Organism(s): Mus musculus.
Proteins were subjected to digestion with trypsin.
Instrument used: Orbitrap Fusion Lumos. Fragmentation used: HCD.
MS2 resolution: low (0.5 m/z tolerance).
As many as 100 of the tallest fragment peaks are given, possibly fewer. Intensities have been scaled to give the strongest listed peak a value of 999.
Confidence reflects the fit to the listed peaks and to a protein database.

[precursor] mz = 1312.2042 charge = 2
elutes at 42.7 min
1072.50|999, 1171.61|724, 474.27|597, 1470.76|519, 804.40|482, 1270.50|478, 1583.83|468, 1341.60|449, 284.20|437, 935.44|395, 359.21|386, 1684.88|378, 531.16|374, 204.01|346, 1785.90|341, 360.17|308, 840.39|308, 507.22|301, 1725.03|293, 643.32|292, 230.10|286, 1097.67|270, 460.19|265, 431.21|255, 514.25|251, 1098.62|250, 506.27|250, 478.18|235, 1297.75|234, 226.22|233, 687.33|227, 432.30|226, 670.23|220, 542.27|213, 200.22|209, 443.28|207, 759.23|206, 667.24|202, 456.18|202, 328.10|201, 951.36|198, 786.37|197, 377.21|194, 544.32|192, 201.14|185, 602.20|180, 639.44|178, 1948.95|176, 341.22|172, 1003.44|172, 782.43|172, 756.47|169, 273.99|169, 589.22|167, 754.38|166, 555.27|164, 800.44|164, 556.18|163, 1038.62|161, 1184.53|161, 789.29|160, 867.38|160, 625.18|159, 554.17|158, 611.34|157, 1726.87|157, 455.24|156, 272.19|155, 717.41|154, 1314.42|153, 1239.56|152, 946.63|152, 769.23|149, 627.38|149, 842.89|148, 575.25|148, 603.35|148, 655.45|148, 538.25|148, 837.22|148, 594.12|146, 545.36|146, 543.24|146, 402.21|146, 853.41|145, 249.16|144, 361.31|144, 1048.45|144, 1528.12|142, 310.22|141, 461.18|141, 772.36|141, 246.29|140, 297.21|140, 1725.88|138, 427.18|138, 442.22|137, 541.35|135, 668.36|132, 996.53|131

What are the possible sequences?
- LTGSDVNLVAENLLSPEDIVLFHK (prob. 0.99)

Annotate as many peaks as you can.
y2 (284.20), y3 (431.21), y4 (544.32), y5 (643.32), y6 (756.47), y9 (1097.67), y10 (1184.53), y11 (1297.75), y15 (1725.03), b3 (272.19), b4 (359.21), b5 (474.27), b7 (687.33), b8 (800.44), b4-H2O (341.22), b5-H2O (456.18), b6-H2O (555.27), b7-NH3 (670.23), b8-H2O (782.43), a8 (772.36), y15 M+1 (1725.88)

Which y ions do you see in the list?
y2, y3, y4, y5, y6, y9, y10, y11 and y15.

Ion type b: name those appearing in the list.
b3, b4, b5, b7 and b8.